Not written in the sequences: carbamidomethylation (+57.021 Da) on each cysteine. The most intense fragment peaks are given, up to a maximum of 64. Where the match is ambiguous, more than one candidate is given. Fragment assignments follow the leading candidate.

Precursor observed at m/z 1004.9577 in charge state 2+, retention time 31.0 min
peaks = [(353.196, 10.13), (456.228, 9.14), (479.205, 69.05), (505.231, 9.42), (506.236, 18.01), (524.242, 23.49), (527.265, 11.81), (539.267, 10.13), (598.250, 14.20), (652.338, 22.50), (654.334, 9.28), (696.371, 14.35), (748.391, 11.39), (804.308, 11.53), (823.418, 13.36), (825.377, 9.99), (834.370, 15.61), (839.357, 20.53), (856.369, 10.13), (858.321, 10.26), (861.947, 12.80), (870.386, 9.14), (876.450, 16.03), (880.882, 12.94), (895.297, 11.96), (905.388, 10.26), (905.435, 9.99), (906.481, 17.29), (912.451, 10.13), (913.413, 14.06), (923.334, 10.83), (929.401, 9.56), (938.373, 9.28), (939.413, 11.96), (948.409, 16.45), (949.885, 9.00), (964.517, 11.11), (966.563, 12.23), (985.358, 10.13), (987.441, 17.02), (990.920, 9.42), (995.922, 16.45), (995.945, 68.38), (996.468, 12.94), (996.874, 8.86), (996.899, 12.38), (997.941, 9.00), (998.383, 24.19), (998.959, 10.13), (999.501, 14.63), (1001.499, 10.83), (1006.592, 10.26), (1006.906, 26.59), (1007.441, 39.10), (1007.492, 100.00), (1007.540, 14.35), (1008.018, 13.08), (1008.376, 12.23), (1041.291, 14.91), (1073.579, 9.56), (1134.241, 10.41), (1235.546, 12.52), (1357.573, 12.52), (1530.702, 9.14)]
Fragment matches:
- y4, 479.205
- y8, 998.383
- y11, 1357.573
- y16^2+, 948.409
- b5, 524.242
- b6, 652.338
- b8, 912.451
- b13, 1530.702
- y16-H2O^2+, 939.413
- b5-H2O, 506.236
- precursor-H2O^2+, 995.945
Top candidate: IHTGDKPYVCPFDGCSR, probability 0.90
Chemical formula: C86H129N25O27S2; Theoretical neutral mass: 2007.8931 Da; Mass error: +3.8 ppm; Intensity explained: 27%; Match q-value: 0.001; Measured neutral mass: 2007.901 Da; Order not fixed by the main ion series: H2-D5, P7-Y8, C10-D13, G14-R17

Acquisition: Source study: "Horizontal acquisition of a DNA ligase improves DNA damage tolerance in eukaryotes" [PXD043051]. This sample is of Adineta vaga origin. Experimental condition: material: whole animal soluble protein extract. The proteins had been digested by trypsin. Instrument | timsTOF Pro.